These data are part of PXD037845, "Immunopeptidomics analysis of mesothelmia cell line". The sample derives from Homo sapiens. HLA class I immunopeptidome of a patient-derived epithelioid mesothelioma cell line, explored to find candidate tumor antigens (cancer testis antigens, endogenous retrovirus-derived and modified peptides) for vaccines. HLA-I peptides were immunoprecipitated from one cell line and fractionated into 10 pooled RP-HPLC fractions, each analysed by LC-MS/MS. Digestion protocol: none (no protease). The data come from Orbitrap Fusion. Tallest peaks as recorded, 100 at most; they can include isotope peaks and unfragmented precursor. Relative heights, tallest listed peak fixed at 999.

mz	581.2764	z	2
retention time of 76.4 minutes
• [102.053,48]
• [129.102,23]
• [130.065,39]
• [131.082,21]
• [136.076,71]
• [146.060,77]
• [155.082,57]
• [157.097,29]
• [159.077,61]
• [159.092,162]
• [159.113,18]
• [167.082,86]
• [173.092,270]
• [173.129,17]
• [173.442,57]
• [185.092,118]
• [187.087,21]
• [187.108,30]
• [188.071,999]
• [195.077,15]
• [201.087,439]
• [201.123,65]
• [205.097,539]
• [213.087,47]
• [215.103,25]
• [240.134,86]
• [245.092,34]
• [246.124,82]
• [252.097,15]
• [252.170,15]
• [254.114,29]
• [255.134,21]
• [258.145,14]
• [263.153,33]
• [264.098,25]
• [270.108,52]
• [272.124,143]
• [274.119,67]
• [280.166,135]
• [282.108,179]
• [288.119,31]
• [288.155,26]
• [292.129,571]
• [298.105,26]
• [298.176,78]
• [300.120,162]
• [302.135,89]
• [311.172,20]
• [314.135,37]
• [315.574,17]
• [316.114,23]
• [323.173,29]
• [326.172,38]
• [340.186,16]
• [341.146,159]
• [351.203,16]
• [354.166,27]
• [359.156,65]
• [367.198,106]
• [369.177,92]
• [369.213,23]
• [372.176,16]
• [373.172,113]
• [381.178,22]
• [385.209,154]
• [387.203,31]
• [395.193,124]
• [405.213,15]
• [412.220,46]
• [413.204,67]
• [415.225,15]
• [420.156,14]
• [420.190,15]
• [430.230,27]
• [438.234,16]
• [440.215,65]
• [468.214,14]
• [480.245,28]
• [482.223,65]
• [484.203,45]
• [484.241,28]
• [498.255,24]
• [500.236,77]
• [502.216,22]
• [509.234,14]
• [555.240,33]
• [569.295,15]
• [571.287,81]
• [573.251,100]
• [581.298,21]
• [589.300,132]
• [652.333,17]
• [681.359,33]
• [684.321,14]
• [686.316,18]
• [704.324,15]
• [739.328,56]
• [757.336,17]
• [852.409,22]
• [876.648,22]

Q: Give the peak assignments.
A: AS-CO internal = 131.082, PS-CO internal = 157.097, AS internal = 159.077, imm. W = 159.092, SV-CO internal = 159.113, PS-H2O internal = 167.082, a2 = 173.092, SL-CO internal = 173.129, PS internal = 185.092, y1-H2O = 187.087, SV internal = 187.108, b2 = 201.087, SL internal = 201.123, y1 = 205.097, DP internal = 213.087, VD internal = 215.103, ASV-H2O internal = 240.134, b3-H2O = 254.114, ASV internal = 258.145, EAS-H2O internal = 270.108, b3 = 272.124, y2-H2O = 274.119, PSL-H2O internal = 280.166, DPS-H2O internal = 282.108, EAS internal = 288.119, SLS internal = 288.155, y2 = 292.129, PSL internal = 298.176, DPS internal = 300.120, SVD internal = 302.135, b4-H2O = 341.146, b4 = 359.156, ASVD internal = 373.172, PSLS internal = 385.209, y3-H2O = 387.203, y3 = 405.213, DPSL internal = 413.204, b5-H2O = 440.215, b6-H2O = 555.240, y5-H2O = 571.287, b6 = 573.251, y5 = 589.300, y6-H2O = 686.316, y6 = 704.324, b8-H2O = 739.328, b8 = 757.336, b9-H2O = 852.409

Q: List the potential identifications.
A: AEASVDPSLSW [0.99]

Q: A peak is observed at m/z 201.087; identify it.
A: That peak, m/z 201.087, is b2: the first 2 residues (AE), charge 1+.

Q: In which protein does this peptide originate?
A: Something about silencing protein 10 (UTP3, Q9NQZ2), residues 119 to 129.